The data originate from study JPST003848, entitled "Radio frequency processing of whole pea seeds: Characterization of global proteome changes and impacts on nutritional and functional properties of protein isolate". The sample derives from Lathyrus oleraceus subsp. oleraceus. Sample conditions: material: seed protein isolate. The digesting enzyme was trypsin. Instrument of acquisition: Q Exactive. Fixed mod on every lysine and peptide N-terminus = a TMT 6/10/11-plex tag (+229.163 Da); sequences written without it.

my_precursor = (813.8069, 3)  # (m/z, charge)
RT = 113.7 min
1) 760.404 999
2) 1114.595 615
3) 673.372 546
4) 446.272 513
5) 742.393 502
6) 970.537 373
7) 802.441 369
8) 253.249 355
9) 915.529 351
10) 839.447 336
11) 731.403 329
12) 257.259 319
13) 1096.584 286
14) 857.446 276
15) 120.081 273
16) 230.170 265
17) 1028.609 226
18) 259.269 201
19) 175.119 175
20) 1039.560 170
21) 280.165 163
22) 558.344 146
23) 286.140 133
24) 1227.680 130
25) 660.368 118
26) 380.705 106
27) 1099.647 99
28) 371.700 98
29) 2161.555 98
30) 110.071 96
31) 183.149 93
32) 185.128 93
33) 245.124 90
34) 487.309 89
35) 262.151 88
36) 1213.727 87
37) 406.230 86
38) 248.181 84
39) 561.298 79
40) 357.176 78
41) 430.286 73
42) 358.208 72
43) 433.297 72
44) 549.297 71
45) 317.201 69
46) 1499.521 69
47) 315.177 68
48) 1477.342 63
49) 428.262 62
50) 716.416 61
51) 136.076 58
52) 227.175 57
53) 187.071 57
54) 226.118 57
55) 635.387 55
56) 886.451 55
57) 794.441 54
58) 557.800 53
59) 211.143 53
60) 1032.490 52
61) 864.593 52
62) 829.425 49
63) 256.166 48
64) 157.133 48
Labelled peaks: {"y1 +R": 175.119, "y2 +S": 262.151, "y4 +AL": 446.272, "y5 +D": 561.298, "y6 +V": 660.368, "y7 +A": 731.403, "y8 +A": 802.441, "y9 +L": 915.529, "y10 +L": 1028.609, "y11 +A": 1099.647, "b1 +S": 317.201, "b2 +L": 430.286, "b3 +G": 487.309, "b4 +A": 558.344, "b5 +D": 673.372, "b6 +S": 760.404, "b8 +PI": 970.537, "b10 +SG": 1114.595, "b11 +L": 1227.680, "y2-NH3": 245.124, "y3-NH3": 358.208, "y4-H2O": 428.262, "b6-H2O": 742.393, "b7-H2O": 839.447, "b9-H2O": 1039.560, "b10-H2O": 1096.584, "int(IA-CO)": 157.133, "int(PI-CO)": 183.149, "int(IA)": 185.128, "int(AD)": 187.071, "int(PI)": 211.143, "int(LI)": 227.175, "int(LAA)": 256.166, "int(AVD)": 286.140, "int(LGAD)": 357.176, "tag ion": 230.170}
Best hit: SLGADSPISGLIALLAAVDALSR
Confidence in the match: 99%
Alternatives: -
PTMs: only the fixed ones
Precursor mass error: +1.7 ppm
Backbone bonds with an ion: 19 of 22
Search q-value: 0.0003
Source protein: Nicastrin (KIW84_053520, A0A9D4WT59)
Position in protein: 260-282
Species: Pisum sativum
Precursor neutral mass: 2438.399 Da
Stretches of unproven order: P7-I8, S9-G10, A20-L21